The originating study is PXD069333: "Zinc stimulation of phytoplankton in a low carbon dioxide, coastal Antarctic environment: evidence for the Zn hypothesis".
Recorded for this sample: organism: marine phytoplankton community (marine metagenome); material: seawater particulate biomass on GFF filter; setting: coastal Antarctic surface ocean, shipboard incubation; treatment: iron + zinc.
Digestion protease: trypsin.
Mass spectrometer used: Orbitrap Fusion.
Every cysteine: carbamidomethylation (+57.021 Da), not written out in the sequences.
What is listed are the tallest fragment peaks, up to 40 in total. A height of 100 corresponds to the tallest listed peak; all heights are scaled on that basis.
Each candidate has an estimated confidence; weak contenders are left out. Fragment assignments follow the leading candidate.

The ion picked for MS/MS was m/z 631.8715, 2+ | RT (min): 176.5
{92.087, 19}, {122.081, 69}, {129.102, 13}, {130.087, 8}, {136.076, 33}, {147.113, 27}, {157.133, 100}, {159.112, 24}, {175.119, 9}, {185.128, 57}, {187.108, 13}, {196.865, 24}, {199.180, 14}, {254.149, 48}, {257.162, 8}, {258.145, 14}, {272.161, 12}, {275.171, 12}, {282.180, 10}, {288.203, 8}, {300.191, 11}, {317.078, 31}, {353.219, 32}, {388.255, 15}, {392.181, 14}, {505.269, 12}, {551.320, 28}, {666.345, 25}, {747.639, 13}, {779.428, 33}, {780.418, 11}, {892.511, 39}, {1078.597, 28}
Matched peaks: 129.102: y1-H2O+; 130.087: y1-NH3+; 136.076: Y immonium; 147.113: y1+; 157.133: a2+; 159.112: int(SV-CO); 185.128: b2+; 187.108: int(SV); 254.149: b3-H2O+; 257.162: y2-H2O+; 258.145: y2-NH3+; 272.161: b3+; 275.171: y2+; 282.180: int(LSV-H2O); 300.191: int(LSV); 353.219: b4-H2O+; 388.255: y3+; 392.181: int(LDY); 551.320: y4+; 666.345: y5+; 779.428: y6+; 892.511: y7+
Candidate: ALSVLLDYLQK [near certain, 99%]
PTMs: none
Calculated monoisotopic mass: 1261.7282 Da
Mass error: +0.2 ppm
Share of listed intensity explained: 71%
Bond coverage: 9 of 10
Observed mass: 1261.728 Da